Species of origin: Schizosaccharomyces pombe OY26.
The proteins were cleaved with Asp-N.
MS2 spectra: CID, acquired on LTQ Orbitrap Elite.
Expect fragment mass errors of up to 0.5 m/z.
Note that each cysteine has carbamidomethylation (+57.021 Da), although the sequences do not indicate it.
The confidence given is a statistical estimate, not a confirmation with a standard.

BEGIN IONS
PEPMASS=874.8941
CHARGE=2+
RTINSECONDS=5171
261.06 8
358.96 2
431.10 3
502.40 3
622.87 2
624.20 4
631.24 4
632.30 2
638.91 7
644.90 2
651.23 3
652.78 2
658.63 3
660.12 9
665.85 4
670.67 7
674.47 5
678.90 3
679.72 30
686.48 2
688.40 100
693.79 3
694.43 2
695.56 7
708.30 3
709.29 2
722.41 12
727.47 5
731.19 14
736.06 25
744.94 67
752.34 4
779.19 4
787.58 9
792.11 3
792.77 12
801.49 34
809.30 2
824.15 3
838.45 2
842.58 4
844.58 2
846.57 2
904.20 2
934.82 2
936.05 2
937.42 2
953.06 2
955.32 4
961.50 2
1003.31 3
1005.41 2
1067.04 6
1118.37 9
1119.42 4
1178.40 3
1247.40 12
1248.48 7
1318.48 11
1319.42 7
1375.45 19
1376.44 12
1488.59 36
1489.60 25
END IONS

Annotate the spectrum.
261.06 -> y2 | 431.10 -> y4 | 631.24 -> y6 | 1178.40 -> y10 | 358.96 -> b3 | 708.30 -> b6 | 955.32 -> b8 | 1118.37 -> b9 | 1247.40 -> b10 | 1318.48 -> b11 | 1375.45 -> b12 | 688.40 -> b12 2+ | 1488.59 -> b13 | 744.94 -> b13 2+ | 801.49 -> b14 2+ | 937.42 -> b8-H2O | 679.72 -> b12-NH3 2+ or b12-H2O 2+ | 792.77 -> b14-NH3 2+ or b14-H2O 2+ | 632.30 -> y6 iso1 | 1119.42 -> b9 iso1 | 1248.48 -> b10 iso1 | 1319.42 -> b11 iso1 | 1376.44 -> b12 iso1 | 1489.60 -> b13 iso1

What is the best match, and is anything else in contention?
1. DENIVHCSYEAGILE [99%]

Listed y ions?
y2, y4, y6 and y10.